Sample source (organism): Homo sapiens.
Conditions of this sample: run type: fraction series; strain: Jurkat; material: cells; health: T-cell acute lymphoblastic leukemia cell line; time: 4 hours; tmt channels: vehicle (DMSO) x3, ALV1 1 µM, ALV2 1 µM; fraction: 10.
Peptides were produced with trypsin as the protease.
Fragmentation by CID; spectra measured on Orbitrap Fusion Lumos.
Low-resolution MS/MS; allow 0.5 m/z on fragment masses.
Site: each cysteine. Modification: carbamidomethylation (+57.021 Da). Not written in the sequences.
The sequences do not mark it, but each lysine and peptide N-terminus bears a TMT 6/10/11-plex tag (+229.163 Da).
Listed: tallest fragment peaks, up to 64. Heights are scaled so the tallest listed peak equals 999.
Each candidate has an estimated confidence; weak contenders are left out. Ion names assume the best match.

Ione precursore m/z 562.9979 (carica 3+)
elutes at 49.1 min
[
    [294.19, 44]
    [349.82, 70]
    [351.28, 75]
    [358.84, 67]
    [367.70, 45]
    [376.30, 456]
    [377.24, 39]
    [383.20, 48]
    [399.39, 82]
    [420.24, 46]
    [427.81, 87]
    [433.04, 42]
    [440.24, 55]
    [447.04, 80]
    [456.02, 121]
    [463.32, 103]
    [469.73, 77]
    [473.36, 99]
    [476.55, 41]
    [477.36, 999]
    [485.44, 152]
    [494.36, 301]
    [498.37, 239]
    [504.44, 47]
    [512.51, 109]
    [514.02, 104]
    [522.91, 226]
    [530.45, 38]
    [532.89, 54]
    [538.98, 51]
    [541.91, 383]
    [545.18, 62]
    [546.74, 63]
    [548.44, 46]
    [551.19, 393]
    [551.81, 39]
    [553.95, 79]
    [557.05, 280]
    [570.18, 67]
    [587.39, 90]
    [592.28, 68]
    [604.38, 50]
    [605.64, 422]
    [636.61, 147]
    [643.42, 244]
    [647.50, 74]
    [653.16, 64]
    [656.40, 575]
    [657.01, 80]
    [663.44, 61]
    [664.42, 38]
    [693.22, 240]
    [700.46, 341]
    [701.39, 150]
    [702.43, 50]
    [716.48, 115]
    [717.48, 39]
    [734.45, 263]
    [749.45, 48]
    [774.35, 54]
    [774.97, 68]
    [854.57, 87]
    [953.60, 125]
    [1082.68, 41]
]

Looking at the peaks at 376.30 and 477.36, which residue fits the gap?
Gap of 101.06 observed, consistent with residue mass 101.05 for threonine (T).

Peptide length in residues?
It has 13 residues.

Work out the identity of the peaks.
y1 = 376.30, y2 = 477.36, y4 = 734.45, y4^2 = 367.70, y7^2 = 494.36, y8^2 = 522.91, b3 = 473.36, b4 = 530.45, b6 = 700.46, b7^2 = 399.39, b8 = 854.57, b8^2 = 427.81, b9 = 953.60, b10 = 1082.68, b10^2 = 541.91, b12^2 = 656.40, y3-18 = 587.39, y4-18 = 716.48, y7-18^2 = 485.44, y8-18^2 = 514.02, b11^2 or y3 = 605.64, b5 or y11^2 = 643.42, precursor-18^3 = 557.05, y1 isotope = 377.24, b6 isotope = 701.39

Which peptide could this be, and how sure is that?
TAAGLGPGVEQTK
Chance of being right: 99%

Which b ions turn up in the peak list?
b3, b4, b6, b7, b8, b9, b10 and b12.

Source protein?
Symplekin (SYMPK, Q92797), residues 458 to 470.

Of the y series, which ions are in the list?
y1, y2, y4, y7 and y8.